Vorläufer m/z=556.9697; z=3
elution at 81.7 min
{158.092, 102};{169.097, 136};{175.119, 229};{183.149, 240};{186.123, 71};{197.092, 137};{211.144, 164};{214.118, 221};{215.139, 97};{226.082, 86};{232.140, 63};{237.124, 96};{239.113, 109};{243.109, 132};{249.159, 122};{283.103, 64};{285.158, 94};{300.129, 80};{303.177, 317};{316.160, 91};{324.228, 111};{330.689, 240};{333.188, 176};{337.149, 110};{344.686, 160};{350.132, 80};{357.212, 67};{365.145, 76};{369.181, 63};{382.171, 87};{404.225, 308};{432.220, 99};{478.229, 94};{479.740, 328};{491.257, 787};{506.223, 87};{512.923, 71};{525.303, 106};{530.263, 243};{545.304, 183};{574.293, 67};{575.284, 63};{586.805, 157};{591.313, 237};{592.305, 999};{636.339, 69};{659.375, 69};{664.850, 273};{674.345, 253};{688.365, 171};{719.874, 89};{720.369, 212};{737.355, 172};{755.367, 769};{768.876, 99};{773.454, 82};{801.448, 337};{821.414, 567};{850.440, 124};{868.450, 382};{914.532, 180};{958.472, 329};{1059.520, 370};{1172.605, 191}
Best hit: LKDAYPILYTSATGR
Conf.: very strong, 99%
Lower-ranked matches: nothing close
Chemical formula: C76H121N19O23
Mass error: -0.6 ppm
Bonds covered: 11 of 14
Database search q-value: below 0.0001
Source protein: Glycine dehydrogenase (decarboxylating) (gcvP, Q5LLG8)
Species: Ruegeria pomeroyi
Observed mass: 1667.887 Da
Order not shown by the fragments: L1-D3, A4-Y5
Annotated peaks:
ion	m/z
y1-NH3	158.092
y1	175.119
PI-CO internal	183.149
PI internal	211.144
y2	232.140
y5-H2O^2	237.124
y3-NH3	316.160
PIL internal	324.228
y3	333.188
b6^2	344.686
DAY internal	350.132
b3	357.212
y7-H2O^2	369.181
y4	404.225
KDAY internal	478.229
y5	491.257
b5	591.313
y6	592.305
b6	688.365
y7-H2O	737.355
y7	755.367
a7	773.454
b7	801.448
y8-H2O	850.440
y8	868.450
b8	914.532
Further peaks fit a co-eluting peptide: VNQGVITHFELEQR [z=3] - b2 214.118, y2 303.177, y3 432.220, y4 545.304, y5 674.345, y6 821.414, y7 958.472, y8 1059.520, y9 1172.605

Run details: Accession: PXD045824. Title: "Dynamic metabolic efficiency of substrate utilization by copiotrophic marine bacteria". Species listed for the study: Alteromonas macleodii and Ruegeria pomeroyi DSS-3. Experimental condition: strain: DSS-3; material: cells; medium: acetate. Digested with trypsin. Recorded on Orbitrap Fusion.